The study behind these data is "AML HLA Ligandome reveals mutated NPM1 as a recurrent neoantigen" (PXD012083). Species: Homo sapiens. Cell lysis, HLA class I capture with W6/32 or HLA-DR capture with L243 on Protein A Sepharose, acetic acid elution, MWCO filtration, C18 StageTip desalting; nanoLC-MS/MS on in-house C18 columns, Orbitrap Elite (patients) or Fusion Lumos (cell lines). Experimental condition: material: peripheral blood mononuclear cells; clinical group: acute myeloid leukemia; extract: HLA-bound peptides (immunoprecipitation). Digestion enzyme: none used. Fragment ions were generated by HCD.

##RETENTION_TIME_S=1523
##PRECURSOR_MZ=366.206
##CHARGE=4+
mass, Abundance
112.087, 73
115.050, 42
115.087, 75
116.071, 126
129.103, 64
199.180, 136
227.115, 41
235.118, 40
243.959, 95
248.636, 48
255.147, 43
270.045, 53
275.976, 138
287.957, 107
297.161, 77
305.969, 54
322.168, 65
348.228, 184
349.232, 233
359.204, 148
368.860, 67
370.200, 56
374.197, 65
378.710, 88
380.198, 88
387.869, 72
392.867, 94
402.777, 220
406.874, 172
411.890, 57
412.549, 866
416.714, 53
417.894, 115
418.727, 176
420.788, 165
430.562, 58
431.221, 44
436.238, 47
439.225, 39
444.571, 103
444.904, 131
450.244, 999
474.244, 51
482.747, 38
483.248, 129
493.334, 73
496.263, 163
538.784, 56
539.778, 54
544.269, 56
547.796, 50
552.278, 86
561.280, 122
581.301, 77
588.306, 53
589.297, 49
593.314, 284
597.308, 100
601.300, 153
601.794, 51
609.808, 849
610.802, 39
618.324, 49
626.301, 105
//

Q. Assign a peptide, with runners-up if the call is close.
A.
- IIGGRESRPHSRP [0.99]

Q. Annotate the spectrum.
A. 112.087 -> imm(R-NH3), 115.050 -> int GG, 116.071 -> y1, 199.180 -> a2, 235.118 -> int PH, 248.636 -> y4++, 255.147 -> y2-NH3, 297.161 -> y5++, 359.204 -> y3, 412.549 -> y11+++, 418.727 -> y7++, 450.244 -> y12+++, 474.244 -> y8-H2O++, 483.248 -> y8++, 496.263 -> y4, 581.301 -> y10-NH3++, 593.314 -> y5, 609.808 -> y11-NH3++, 618.324 -> y11++

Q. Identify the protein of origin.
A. Cathepsin G (CTSG, P08311), residues 21 to 33.

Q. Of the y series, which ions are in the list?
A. y1, y3, y4, y5, y7, y8, y11 and y12.

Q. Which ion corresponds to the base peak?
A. m/z 450.244 corresponds to y12+++, i.e. the last 12 residues (IGGRESRPHSRP), charge 3+.